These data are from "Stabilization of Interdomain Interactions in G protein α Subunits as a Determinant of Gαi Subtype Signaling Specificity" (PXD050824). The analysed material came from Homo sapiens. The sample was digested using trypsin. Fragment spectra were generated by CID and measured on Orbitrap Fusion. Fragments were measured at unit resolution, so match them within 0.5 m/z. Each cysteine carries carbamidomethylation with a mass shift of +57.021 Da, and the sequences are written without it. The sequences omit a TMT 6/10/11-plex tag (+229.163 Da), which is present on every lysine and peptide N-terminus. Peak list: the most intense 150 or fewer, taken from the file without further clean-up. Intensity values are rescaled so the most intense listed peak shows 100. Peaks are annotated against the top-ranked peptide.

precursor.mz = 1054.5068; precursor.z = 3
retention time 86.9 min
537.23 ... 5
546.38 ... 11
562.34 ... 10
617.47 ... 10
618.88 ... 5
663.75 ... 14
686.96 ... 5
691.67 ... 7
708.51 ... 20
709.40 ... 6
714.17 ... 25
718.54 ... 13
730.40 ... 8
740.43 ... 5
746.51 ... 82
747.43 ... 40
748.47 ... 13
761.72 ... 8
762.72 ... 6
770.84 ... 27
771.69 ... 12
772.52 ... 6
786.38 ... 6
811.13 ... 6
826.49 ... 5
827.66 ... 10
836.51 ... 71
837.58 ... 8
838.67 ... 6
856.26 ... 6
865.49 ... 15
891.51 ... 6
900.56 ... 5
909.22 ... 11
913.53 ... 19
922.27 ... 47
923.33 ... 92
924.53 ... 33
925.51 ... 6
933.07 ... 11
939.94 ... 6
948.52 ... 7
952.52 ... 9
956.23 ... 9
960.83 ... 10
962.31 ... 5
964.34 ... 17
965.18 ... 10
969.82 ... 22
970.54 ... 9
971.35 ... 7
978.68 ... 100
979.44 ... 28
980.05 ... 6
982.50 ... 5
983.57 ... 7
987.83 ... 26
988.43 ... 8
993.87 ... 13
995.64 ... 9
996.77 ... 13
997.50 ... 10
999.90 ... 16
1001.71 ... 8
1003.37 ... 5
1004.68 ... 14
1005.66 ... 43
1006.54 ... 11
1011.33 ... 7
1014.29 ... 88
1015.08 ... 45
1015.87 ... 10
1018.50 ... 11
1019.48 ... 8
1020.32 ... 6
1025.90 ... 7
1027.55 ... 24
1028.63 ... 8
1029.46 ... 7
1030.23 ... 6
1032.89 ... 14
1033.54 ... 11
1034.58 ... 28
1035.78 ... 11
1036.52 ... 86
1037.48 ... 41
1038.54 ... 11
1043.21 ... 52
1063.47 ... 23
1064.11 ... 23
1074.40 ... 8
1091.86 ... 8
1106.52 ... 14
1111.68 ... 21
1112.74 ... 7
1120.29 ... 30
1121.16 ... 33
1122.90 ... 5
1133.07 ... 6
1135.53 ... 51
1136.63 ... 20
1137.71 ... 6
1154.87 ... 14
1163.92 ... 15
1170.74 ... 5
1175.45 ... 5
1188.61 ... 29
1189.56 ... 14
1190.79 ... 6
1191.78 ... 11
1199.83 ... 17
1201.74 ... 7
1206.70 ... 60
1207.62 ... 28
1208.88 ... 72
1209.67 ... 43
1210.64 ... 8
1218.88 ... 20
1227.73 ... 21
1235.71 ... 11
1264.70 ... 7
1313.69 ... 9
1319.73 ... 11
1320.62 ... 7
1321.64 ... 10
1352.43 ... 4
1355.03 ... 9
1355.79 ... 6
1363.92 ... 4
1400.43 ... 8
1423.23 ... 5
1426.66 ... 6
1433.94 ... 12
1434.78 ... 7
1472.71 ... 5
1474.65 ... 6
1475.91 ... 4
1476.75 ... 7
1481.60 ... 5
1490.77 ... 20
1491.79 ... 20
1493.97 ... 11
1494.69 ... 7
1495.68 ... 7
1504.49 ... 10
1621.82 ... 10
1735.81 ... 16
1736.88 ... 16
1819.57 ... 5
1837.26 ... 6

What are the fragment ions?
y5 537.23, b4 546.38, b5 617.47, y7 708.51, y7 M+1 709.40, b13^2 714.17, b15-H2O^2 827.66, y8 or b15^2 836.51, b8 900.56, b17^2 922.27, y9 923.33, y9 M+1 924.53, b18^2 978.68, y19^2 987.83, b19^2 1014.29, y10-H2O 1018.50, y10-H2O M+1 1019.48, y10 1036.52, y10 M+1 1037.48, b20^2 1063.47, b10 1074.40, b21^2 1120.29, y11 1135.53, y11 M+1 1136.63, b22^2 1163.92, b11 1188.61, b11 M+1 1189.56, y12 1206.70, y12 M+1 1207.62, y24^2 1208.88, b23-H2O^2 1218.88, b23^2 1227.73, y13 1319.73, y13 M+1 1320.62, y27^2 1352.43, b26^2 1363.92, b13 1426.66, y14 1433.94, y14 M+1 1434.78, y15 1490.77, y15 M+1 1491.79, y16 1621.82, y17 1735.81, y17 M+1 1736.88

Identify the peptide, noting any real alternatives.
GATSAEPGSSNHTNMGNLAVLSQGNTSSSR (high, 99%)

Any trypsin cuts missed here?
No, none.

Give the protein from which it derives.
Zinc finger protein 281 (ZNF281, Q9Y2X9), residues 374 to 403.

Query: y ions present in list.
y5, y7, y9, y10, y11, y12, y13, y14, y15, y16, y17, y19, y24 and y27.

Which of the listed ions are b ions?
b4, b5, b8, b10, b11, b13, b17, b18, b19, b20, b21, b22, b23 and b26.